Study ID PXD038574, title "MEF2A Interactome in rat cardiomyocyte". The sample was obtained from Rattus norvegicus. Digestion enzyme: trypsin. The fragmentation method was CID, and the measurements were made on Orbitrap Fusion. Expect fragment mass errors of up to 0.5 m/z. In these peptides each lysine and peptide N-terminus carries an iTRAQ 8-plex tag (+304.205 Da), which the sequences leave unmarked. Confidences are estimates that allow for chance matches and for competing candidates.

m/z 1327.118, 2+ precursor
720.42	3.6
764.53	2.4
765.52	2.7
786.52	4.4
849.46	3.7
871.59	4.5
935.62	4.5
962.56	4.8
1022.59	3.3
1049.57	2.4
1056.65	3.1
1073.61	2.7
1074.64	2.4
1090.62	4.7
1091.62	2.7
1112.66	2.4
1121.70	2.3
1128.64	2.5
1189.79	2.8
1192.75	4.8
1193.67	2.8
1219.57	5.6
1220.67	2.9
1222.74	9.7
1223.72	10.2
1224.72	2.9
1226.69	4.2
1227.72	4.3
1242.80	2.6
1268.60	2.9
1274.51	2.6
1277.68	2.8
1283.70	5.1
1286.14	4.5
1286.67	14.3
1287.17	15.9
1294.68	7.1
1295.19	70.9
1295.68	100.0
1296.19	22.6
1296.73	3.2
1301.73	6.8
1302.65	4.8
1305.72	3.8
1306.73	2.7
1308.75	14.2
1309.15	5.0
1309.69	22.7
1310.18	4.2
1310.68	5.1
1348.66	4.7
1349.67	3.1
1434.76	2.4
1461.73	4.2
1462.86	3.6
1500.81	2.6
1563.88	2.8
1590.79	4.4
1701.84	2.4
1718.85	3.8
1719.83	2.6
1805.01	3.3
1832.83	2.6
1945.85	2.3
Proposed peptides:
1. M(ox)QQNIQELEEQLEEEESAR (90%)
Formula: C101[13C]7H177N30[15N]O44S; Monoisotopic mass: 2652.2492 Da; Intensity explained: 18%; Bond coverage: 9 of 18; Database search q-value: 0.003; Protein match: Myosin-9 (Myh9, Q62812); Location: 941-959; Protein's organism: Rattus norvegicus; Neutral mass: 2652.221 Da; Residues whose order the peaks leave open: M1-I5, E14-R19
Assignments: 720.42 [y6] | 849.46 [y7] | 935.62 [b5] | 962.56 [y8] | 1073.61 [y9-17] | 1090.62 [y9] | 1091.62 [y9 iso1] | 1192.75 [b7] | 1193.67 [b7 iso1] | 1219.57 [y10] | 1220.67 [y10 iso1] | 1305.72 [b8] | 1306.73 [b8 iso1] | 1348.66 [y11] | 1349.67 [y11 iso1] | 1434.76 [b9] | 1461.73 [y12] | 1462.86 [y12 iso1] | 1563.88 [b10] | 1590.79 [y13] | 1701.84 [y14-17] | 1718.85 [y14] | 1719.83 [y14 iso1] | 1805.01 [b12]